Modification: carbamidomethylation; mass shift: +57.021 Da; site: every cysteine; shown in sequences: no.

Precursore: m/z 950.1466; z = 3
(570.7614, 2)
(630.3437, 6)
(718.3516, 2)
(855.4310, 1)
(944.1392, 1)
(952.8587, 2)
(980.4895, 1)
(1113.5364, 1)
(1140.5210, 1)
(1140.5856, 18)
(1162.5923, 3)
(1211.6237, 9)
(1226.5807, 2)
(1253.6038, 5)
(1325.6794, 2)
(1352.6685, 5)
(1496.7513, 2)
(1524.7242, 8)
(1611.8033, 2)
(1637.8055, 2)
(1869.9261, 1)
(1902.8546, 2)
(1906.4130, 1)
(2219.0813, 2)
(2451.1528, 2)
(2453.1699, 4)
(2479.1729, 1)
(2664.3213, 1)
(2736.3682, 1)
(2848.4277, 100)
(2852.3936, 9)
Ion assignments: {"y5": 630.3437, "y10": 1140.5856, "y11": 1211.6237, "y14": 1496.7513, "y22²⁺": 1226.5807, "y24": 2664.3213, "b9": 980.4895, "b10": 1140.5210, "b10²⁺": 570.7614, "b11": 1253.6038, "b12": 1352.6685, "b14": 1524.7242, "b15": 1637.8055, "b21": 2219.0813, "precursor-H2O³⁺": 944.1392, "precursor": 2848.4277}
Interpretation: LALVHDMAECIVGDIAPADNIPKEEK - probable, 90%
PTMs: only the fixed ones | Mass error: +1.2 ppm | Matched intensity: 83% | Cleavages seen: 10 of 25 | Source protein: 5'-deoxynucleotidase HDDC2 (Hddc2, Q3SXD3)

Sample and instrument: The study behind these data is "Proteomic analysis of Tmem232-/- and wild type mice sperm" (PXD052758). Sample origin: Mus musculus. Recorded for this sample: material: sperm from caudal epididymis; time: 8 weeks old; multiplexed genotypes: Tmem232 knockout and wild type. Cleaved with trypsin. Instrument: timsTOF Pro. The software merged each recognised isotope cluster into one peak at charge 1.